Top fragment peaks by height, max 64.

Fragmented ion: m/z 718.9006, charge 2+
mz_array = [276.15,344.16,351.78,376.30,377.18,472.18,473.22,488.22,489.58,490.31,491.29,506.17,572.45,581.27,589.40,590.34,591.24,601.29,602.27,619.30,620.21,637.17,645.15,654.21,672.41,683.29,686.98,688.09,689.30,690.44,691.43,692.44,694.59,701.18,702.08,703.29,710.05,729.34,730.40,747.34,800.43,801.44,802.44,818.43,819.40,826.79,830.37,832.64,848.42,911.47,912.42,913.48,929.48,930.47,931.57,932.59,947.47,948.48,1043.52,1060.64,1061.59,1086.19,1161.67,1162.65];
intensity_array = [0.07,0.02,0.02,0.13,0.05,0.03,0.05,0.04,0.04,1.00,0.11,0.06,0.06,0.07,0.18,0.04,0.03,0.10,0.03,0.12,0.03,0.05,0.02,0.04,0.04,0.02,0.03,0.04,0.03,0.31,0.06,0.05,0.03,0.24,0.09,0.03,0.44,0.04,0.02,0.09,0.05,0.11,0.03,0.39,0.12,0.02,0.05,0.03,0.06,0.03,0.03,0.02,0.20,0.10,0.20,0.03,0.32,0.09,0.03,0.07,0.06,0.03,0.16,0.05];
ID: FQTEIQTVNK(tmt)
Confidence: 0.99
Alternative assignments: none close
Formula: C61[13C]4H106N15[15N]O20; Bonds covered: 8 of 9; From protein: Aspartate--tRNA ligase, cytoplasmic (DARS1, P14868); Position in protein: 321-330; Neutral mass: 1435.787 Da; Residues the ladder does not order: F1-Q2
Interpreted peaks: 376.30 is y1, 490.31 is y2, 589.40 is y3, 690.44 is y4, 818.43 is y5, 931.57 is y6, 1060.64 is y7, 1161.67 is y8, 276.15 is b2, 377.18 is b3, 506.17 is b4, 619.30 is b5, 747.34 is b6, 848.42 is b7, 947.47 is b8, 473.22 is y2-NH3, 672.41 is y4-H2O, 800.43 is y5-H2O, 801.44 is y5-NH3, 488.22 is b4-H2O, 601.29 is b5-H2O, 729.34 is b6-H2O, 830.37 is b7-H2O, 929.48 is b8-H2O, 710.05 is precursor-H2O²⁺, 491.29 is y2 iso1, 590.34 is y3 iso1, 620.21 is b5 iso1, 691.43 is y4 iso1, 802.44 is y5-NH3 iso1, 819.40 is y5 iso1, 932.59 is y6 iso1, 948.48 is b8 iso1, 1162.65 is y8 iso1

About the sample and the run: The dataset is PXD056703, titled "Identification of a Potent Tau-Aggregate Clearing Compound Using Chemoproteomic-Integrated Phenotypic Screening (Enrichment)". This sample is of Homo sapiens origin. Conditions of this sample: strain: SH-SY5Y; material: cell lysate; extract: streptavidin enrichment of probe-labelled proteins. The peptides come from proteins digested with trypsin. Acquisition details: instrument Orbitrap Fusion Lumos, fragmentation CID. Fragment tolerance: 0.5 m/z.